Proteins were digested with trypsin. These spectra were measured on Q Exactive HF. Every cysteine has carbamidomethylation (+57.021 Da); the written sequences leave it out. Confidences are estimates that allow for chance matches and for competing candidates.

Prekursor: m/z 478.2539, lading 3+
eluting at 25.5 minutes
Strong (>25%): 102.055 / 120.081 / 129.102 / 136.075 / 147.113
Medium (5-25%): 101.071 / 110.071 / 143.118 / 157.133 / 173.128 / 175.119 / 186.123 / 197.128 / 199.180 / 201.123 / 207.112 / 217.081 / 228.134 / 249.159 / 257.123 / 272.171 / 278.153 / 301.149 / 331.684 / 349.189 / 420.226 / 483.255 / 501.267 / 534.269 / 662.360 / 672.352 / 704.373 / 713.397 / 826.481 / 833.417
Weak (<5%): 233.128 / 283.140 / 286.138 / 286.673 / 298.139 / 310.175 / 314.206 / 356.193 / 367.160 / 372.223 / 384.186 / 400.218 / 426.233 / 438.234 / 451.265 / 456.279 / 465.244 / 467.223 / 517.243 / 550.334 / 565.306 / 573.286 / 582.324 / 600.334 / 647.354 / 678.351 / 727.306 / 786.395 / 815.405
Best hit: GKDVTVEGINAAMK
Confidence in the match: secure
Elemental formula: C60H105N17O21S
Bond coverage: 12 of 13
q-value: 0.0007
Residues the ladder does not order: G1-K2
Interpreted peaks: immonium E = 102.055 | y1-H2O+ = 129.102 | y1+ = 147.113 | b2+ = 186.123 | int NAA = 257.123 | y2+ = 278.153 | b3-H2O+ = 283.140 | int VEG = 286.138 | b3+ = 301.149 | y3+ = 349.189 | int GINA = 356.193 | a4+ = 372.223 | b4+ = 400.218 | y4+ = 420.226 | b5-H2O+ = 483.255 | b5+ = 501.267 | y5-NH3+ = 517.243 | y5+ = 534.269 | b6-H2O+ = 582.324 | b6+ = 600.334 | y6+ = 647.354 | y7+ = 704.373 | b8+ = 786.395 | y8-H2O+ = 815.405 | y8+ = 833.417